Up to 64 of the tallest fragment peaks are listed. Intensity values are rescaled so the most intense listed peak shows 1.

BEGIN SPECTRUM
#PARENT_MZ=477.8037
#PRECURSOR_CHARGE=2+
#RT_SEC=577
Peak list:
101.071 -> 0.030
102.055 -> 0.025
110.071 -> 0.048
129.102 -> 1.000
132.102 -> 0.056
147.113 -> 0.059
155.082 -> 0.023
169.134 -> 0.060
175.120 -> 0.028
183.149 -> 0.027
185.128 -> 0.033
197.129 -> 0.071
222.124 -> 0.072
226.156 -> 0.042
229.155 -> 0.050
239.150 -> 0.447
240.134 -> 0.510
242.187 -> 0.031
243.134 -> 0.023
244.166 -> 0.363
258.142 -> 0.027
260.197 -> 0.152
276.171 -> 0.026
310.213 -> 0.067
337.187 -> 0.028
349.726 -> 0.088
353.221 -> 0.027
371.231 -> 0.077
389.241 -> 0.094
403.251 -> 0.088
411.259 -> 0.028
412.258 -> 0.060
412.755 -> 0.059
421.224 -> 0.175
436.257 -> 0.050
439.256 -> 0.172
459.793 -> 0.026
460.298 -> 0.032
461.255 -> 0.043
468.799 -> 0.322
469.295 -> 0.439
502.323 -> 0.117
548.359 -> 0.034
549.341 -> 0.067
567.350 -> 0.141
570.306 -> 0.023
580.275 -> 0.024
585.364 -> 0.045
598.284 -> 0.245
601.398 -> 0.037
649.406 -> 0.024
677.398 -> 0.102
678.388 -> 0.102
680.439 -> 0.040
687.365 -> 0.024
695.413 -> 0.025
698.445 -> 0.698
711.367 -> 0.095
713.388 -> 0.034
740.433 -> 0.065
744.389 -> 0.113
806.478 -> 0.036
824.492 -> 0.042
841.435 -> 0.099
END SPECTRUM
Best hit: QKPVLEKI
Confidence in the match: toss-up
Other candidates: QKPVLEKL - toss-up
Peaks accounted for for the first candidate:
m/z 698.445: y6+
m/z 240.134: b2-NH3+
m/z 239.150: b2-H2O+
m/z 469.295: p-NH3++
m/z 468.799: p-H2O++
m/z 439.256: int. PVLE
m/z 260.197: y2+
m/z 567.350: int. PVLEK
m/z 502.323: y4+
m/z 677.398: b6-H2O+
m/z 678.388: b6-NH3+
m/z 389.241: y3+
m/z 349.726: y6++
m/z 403.251: b7-H2O++
m/z 371.231: y3-H2O+
m/z 197.129: int. PV
m/z 549.341: b5-NH3+
m/z 310.213: int. PVL
m/z 412.258: b7++
m/z 169.134: int. PV-CO
m/z 132.102: y1+
m/z 436.257: b4-NH3+
m/z 226.156: int. KP
m/z 680.439: y6-H2O+
m/z 601.398: y5+
m/z 806.478: b7-NH3+
m/z 548.359: b5-H2O+
m/z 242.187: y2-H2O+
m/z 101.071: a1+
m/z 337.187: b3-NH3+
m/z 695.413: b6+
m/z 102.055: imm E
m/z 243.134: int. LE

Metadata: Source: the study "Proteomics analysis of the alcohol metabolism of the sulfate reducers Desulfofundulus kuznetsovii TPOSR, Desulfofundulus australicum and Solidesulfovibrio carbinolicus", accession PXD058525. The sample: organism: Desulfofundulus kuznetsovii; strain: TPOSR; material: cells; genotype: wild type; treatment: electron donor: lactate (control); dose: 20 mM; time: mid-exponential phase; setting: 55 °C. For digestion, trypsin was used. The mass spectrometer used was Orbitrap Exploris 480, with HCD as the fragmentation method.